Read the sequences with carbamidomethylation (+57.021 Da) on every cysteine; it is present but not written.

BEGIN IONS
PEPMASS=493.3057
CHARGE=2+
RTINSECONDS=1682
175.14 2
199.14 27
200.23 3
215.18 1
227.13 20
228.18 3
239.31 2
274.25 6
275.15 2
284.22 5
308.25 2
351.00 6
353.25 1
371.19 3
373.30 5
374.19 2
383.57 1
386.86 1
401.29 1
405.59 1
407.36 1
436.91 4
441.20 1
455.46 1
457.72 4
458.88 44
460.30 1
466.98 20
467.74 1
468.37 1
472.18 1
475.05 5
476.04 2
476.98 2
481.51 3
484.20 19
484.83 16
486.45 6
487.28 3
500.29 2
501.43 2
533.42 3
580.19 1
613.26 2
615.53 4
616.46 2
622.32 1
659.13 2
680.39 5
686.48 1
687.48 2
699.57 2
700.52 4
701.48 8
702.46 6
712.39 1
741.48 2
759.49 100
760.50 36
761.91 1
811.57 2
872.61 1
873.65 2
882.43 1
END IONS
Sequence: LLGSEIVVR (99%)
Chemical formula: C44H80N12O13
Calculated mass: 984.5968 Da
Mass error: +0.1 ppm
Cleavages seen: 8 of 8
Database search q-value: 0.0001
Neutral mass: 984.597 Da
Order taken from the database: none
Peaks accounted for: 175.14: y1 | 274.25: y2 | 373.30: y3 | 486.45: y4 | 615.53: y5 | 308.25: y5^2 | 759.49: y7 | 436.91: y8^2 | 227.13: b2 | 284.22: b3 | 371.19: b4 | 500.29: b5 | 613.26: b6 | 811.57: b8 | 199.14: a2 | 484.20: prec-H2O^2 | 487.28: y4 13C | 616.46: y5 13C | 760.50: y7 13C

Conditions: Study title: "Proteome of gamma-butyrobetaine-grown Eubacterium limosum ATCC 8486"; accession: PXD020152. The sample analysed here came from Eubacterium limosum. Conditions of this sample: strain: ATCC 8486; genome: CP019962.1; material: cells; treatment: gamma-butyrobetaine as growth substrate; dose: 50 mM; medium: defined anaerobic low salt medium. The digest was prepared with trypsin. MS instrument: Orbitrap Fusion. Expect fragment mass errors of up to 0.5 m/z.